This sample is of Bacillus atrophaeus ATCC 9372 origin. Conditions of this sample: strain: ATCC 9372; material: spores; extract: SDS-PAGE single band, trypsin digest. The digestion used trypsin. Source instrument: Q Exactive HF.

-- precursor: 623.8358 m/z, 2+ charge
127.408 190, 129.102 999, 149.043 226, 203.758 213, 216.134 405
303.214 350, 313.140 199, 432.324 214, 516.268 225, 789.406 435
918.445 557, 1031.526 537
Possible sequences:
  SKLELDEEKR | strong
Mods: none | Calculated monoisotopic mass: 1245.6565 Da | Error: +0.5 ppm | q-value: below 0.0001 | Source protein: Spore photoproduct lyase (BATR1942_04730, A0ABM5LVC8) | Location: 290-299 | Order not shown by the fragments: S1-K2, L5-E8, K9-R10
Identified fragments: y(7) 918.445, y(8) 1031.526, y(6) 789.406, b(2) 216.134, y(2) 303.214, y(8)(2+) 516.268